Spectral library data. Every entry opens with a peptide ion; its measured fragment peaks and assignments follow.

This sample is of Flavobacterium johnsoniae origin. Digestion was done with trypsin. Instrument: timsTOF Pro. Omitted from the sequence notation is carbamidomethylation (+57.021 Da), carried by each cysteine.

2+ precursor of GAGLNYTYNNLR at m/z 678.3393
199.138 24
228.135 37 int(LN)
233.091 30
263.098 29
271.174 175 y(2)-NH3
278.118 46
311.169 24
318.108 32
351.163 43
368.193 200
385.217 46 y(3)-NH3
395.206 44 b(5)-H2O
396.189 76 b(5)-NH3
397.188 44
402.245 58 y(3)
413.216 59 b(5)
428.192 52
431.187 31
446.165 48
449.236 55
472.232 29 y(7)^2
494.257 25
499.267 38 y(4)-NH3
503.735 28
510.187 24
514.234 55
516.287 168 y(4)
523.720 31
527.315 31
531.257 78
541.234 26
548.284 26 a(6)
558.268 24 b(6)-H2O
559.254 205 b(6)-NH3
564.239 44
576.278 139 b(6)
579.282 23
598.286 24
606.310 32
613.785 25
622.835 74
632.302 70
652.311 24
656.831 35
660.297 51 b(7)-NH3
663.329 52
669.335 75 precursor-H2O^2
670.339 96
670.822 23
762.372 67
767.301 27
780.400 999 y(6)
907.381 25
925.448 39 y(7)-H2O
926.435 45 y(7)-NH3
928.449 25
929.441 32
943.462 689 y(7)
945.434 26
1040.480 54 y(8)-NH3
1057.468 41
1057.507 779 y(8)
1068.460 23 b(10)
1319.636 106
Confidence: confident, 99%

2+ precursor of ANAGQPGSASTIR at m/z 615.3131
212.104 15
257.114 38
257.123 38 b(3)
258.121 20
269.119 40
286.148 23
297.113 12
297.124 13 b(4)-NH3
309.116 20
315.151 17
331.169 43
371.172 26
379.171 20
380.154 33
381.151 11
382.134 12
383.147 18
389.246 25 y(3)
394.717 134 y(8)^2
397.181 23
399.159 14
399.172 15
399.191 11
409.155 37
414.083 12
414.203 23
425.176 33 b(5)-NH3
442.201 162 b(5)
443.215 16
461.733 17
477.283 17
491.259 19
541.266 20
547.315 59 y(5)
557.242 24
560.315 14
570.274 28
583.807 18
607.306 17
608.282 18
617.325 19 y(6)-NH3
634.351 20 y(6)
636.357 26
691.383 38 y(7)
706.347 14
721.324 21
737.343 19
765.355 15
780.667 11
788.424 999 y(8)
788.456 16
788.478 16
790.690 11
899.469 15 y(9)-NH3
917.498 16
937.538 10
956.469 26 y(10)-NH3
973.503 71 y(10)
1019.382 10
1044.545 47 y(11)
1045.529 18
1172.567 12
Confidence: confident, 99%